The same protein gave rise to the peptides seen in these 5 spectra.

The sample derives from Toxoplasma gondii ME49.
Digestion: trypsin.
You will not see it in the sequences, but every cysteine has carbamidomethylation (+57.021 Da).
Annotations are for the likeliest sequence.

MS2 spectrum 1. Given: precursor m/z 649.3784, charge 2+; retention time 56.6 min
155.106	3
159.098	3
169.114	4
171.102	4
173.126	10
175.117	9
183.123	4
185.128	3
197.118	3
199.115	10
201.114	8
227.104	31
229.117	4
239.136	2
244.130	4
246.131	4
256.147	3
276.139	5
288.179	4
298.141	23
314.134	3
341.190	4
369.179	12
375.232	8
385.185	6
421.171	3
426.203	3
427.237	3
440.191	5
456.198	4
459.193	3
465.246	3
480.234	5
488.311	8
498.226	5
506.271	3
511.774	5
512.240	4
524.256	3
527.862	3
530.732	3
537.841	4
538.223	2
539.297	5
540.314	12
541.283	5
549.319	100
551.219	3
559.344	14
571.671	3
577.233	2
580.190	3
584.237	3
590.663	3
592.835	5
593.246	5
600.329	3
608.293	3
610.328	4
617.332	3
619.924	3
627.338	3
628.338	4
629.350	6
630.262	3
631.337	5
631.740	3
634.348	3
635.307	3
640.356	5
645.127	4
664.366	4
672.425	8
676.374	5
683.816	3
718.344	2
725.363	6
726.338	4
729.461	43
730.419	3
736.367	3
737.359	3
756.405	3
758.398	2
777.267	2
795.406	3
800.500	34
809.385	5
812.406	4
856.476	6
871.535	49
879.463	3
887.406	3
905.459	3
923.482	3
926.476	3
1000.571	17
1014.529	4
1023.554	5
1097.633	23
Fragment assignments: y1 at 175.117, y3 at 375.232, y4 at 488.311, y7 at 729.461, y8 at 800.500, y9 at 871.535, y10 at 1000.571, y11 at 1097.633, y11 2+ at 549.319, y12 2+ at 592.835, y11-H2O 2+ at 540.314, b7-H2O at 608.293, a2 at 173.126, internal-LA at 185.128, internal-PE at 227.104, internal-PEA at 298.141, internal-SPE at 314.134, internal-PEAA at 369.179
Putative peptide: LSPEAAGLALSIR (almost certain)

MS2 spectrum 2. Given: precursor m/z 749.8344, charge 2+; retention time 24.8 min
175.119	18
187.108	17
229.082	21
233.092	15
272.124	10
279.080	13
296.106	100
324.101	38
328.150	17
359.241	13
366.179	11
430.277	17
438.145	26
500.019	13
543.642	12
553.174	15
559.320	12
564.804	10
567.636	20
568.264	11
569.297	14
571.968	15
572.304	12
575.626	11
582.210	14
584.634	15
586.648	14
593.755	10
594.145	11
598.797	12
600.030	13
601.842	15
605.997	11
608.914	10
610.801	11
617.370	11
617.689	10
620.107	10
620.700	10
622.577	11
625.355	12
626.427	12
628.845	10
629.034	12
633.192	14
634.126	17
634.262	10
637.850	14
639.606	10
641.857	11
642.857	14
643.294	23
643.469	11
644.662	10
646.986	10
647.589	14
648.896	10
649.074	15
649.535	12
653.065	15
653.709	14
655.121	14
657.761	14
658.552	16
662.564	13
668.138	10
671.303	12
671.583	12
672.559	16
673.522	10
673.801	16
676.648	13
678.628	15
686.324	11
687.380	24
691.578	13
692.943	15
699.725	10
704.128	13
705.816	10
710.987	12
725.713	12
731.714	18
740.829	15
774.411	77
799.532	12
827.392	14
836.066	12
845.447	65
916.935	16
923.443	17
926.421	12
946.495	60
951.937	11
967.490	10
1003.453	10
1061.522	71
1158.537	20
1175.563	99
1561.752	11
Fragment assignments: y1 at 175.119, y3 at 359.241, y4 at 430.277, y5 at 559.320, y6 at 687.380, y7 at 774.411, y8 at 845.447, y9 at 946.495, y10 at 1061.522, y11 at 1175.563, b2 at 324.101, b3 at 438.145, b4 at 553.174, y11-NH3 at 1158.537, a2 at 296.106, precursor-H2O 2+ at 740.829, internal-EAA at 272.124
Putative peptide: CYNDTASQEAALR (almost certain)

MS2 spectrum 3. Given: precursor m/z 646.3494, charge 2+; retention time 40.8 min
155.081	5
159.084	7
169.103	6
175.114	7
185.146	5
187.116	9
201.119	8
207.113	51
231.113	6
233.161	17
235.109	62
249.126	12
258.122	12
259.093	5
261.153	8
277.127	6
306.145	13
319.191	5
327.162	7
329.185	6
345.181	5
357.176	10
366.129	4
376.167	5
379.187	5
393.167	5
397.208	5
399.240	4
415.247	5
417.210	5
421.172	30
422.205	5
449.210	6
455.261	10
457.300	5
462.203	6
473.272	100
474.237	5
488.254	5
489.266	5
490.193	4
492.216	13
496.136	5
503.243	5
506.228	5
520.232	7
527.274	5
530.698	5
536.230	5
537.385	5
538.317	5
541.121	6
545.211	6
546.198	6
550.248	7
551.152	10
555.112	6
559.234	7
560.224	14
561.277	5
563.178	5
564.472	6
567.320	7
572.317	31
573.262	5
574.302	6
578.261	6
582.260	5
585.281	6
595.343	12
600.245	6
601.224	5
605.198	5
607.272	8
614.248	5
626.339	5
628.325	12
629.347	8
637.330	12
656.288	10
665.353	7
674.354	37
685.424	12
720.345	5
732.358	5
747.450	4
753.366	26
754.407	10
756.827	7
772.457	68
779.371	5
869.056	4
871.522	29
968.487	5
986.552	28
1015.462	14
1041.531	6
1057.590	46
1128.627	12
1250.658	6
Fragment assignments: y5 at 473.272, y7 at 685.424, y8 at 772.457, y9 at 871.522, y10 at 986.552, y11 at 1057.590, y12 at 1128.627, b2 at 235.109, b3 at 306.145, b4 at 421.172, b6 at 607.272, y5-H2O at 455.261, a2 at 207.113, internal-PG at 155.081, internal-AADV at 357.176
Putative peptide: YAADVSLVPGTAK (almost certain)

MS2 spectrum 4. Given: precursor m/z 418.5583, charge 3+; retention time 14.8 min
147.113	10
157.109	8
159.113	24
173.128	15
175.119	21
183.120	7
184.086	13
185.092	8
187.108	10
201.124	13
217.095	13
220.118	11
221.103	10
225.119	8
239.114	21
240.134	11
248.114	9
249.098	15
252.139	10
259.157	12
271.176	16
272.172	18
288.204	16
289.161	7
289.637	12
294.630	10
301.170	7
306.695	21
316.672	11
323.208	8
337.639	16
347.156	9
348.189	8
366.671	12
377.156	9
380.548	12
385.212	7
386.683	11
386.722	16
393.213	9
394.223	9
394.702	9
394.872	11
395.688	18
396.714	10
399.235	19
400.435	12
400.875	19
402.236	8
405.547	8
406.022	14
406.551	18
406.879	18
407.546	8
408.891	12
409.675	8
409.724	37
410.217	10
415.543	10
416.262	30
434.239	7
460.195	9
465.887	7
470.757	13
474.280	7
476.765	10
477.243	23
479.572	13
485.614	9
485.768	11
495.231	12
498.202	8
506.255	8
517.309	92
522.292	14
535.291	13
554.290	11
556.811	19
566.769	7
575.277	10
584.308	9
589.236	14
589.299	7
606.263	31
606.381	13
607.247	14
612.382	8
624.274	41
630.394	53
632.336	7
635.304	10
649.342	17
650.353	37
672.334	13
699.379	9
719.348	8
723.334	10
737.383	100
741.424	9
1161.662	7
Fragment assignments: y1 at 175.119, y2 at 288.204, y3 at 416.262, y4 at 517.309, y4 2+ at 259.157, y5 at 630.394, b4 at 495.231, b5 at 624.274, y1-H2O at 157.109, y2-NH3 at 271.176, y3-NH3 at 399.235, y5-H2O at 612.382, y5-H2O 2+ at 306.695, y6-H2O at 741.424, y8-H2O 2+ at 485.768, b2-H2O at 248.114, b2-NH3 at 249.098, b3-NH3 at 377.156, b4-H2O 2+ at 239.114, b5-H2O at 606.263, b5-NH3 at 607.247, b6-H2O at 719.348
Putative peptide: QHQTELTQIR (almost certain)

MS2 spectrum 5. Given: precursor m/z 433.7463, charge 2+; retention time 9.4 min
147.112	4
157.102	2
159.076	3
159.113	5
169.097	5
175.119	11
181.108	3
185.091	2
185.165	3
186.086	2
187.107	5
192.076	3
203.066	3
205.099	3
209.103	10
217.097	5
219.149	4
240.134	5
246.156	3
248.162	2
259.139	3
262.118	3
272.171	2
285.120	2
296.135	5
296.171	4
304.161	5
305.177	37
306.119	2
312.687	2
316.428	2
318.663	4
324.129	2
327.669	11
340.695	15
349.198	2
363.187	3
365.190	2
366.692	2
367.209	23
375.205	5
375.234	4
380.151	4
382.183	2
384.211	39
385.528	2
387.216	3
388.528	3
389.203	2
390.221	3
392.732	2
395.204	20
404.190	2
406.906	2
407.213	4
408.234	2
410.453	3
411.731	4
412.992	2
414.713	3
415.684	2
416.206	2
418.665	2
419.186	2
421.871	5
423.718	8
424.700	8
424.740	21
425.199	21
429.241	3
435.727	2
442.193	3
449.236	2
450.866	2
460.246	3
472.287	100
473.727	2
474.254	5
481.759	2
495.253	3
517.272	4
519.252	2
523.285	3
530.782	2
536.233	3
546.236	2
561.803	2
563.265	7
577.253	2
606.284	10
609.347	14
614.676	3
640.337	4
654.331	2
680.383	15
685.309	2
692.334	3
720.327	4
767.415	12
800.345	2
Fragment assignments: y1 at 175.119, y3 at 375.234, y4 at 472.287, y5 at 609.347, y5 2+ at 305.177, y6 at 680.383, y6 2+ at 340.695, y7 at 767.415, y7 2+ at 384.211, b2 at 187.107, b4 at 395.204, y2-NH3 at 259.139, y7-H2O 2+ at 375.205, b2-H2O at 169.097, b3-H2O at 240.134, a2 at 159.113, a4 at 367.209, precursor-H2O 2+ at 424.740, internal-SA at 159.076, internal-AH-CO at 181.108, internal-AH at 209.103, internal-SAH at 296.135
Putative peptide: VSAHPVTR (almost certain)

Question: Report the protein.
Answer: Uncharacterized protein (TGME49_244470, S8GFE9).